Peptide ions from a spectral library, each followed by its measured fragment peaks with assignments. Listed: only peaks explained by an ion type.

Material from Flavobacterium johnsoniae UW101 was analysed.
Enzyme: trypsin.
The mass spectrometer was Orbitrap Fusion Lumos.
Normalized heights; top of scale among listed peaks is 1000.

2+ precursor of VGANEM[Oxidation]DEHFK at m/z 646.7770
<pre>
• [129.101]=1000 [a2]
• [130.085]=292 [y1-17]
• [147.112]=481 [y1]
• [157.096]=905 [b2]
• [228.133]=245 [b3]
• [294.180]=497 [y2]
• [431.238]=298 [y3]
• [533.215]=327 [y8(2+)]
• [560.279]=259 [y4]
• [675.306]=411 [y5]
• [758.339]=296 [y6-64]
• [822.346]=458 [y6]
• [951.389]=421 [y7]
• [1001.424]=338 [y8-64]
• [1065.415]=353 [y8]
• [1136.453]=308 [y9]
• [1193.480]=310 [y10]
</pre>
Estimated confidence: 0.99

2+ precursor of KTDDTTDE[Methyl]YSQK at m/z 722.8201
<pre>
• [129.101]=1000 [y1-18]
• [130.085]=111 [y1-17]
• [136.075]=213 [imm(Y)]
• [147.112]=244 [y1]
• [212.138]=45 [b2-18]
• [213.122]=46 [b2-17]
• [216.097]=83 [internal-SQ]
• [217.080]=43 [internal-TD]
• [230.149]=92 [b2]
• [257.160]=131 [y2-18]
• [258.143]=213 [y2-17]
• [259.091]=29 [internal-DE[Methyl]]
• [275.170]=122 [y2]
• [314.097]=29 [internal-TDD-18]
• [327.165]=80 [b3-18]
• [328.149]=28 [b3-17]
• [332.108]=52 [internal-TDD]
• [345.175]=142 [b3]
• [360.138]=57 [internal-TDE[Methyl]]
• [362.202]=393 [y3]
• [422.153]=36 [internal-DE[Methyl]Y]
• [433.155]=60 [internal-TDDT]
• [442.190]=29 [b4-18]
• [443.174]=46 [b4-17]
• [460.202]=156 [b4]
• [507.255]=30 [y4-18]
• [508.236]=31 [y4-17]
• [523.198]=25 [internal-TDE[Methyl]Y]
• [525.264]=204 [y4]
• [543.235]=48 [b5-18]
• [561.246]=37 [b5]
• [644.287]=41 [b6-18]
• [650.312]=39 [y5-18]
• [662.295]=66 [b6]
• [668.321]=283 [y5]
• [713.817]=112 [p-18(2+)]
• [714.311]=182 [p-17(2+)]
• [759.312]=53 [b7-18]
• [760.301]=54 [b7-17]
• [777.322]=217 [b7]
• [783.347]=139 [y6]
• [866.376]=28 [y7-18]
• [884.394]=191 [y7]
• [902.369]=65 [b8-18]
• [920.379]=253 [b8]
• [967.423]=40 [y8-18]
• [985.442]=270 [y8]
• [1055.443]=44 [a9]
• [1065.427]=46 [b9-18]
• [1066.433]=46 [b9-18 13C]
• [1082.448]=36 [y9-18]
• [1083.442]=181 [b9]
• [1100.467]=204 [y9]
• [1152.458]=70 [b10-18]
• [1170.473]=104 [b10]
• [1197.479]=48 [y10-18]
• [1215.493]=416 [y10]
• [1280.514]=48 [b11-18]
• [1281.517]=51 [b11-18 13C]
• [1298.529]=164 [b11]
• [1316.539]=491 [y11]
</pre>
Estimated confidence: 0.90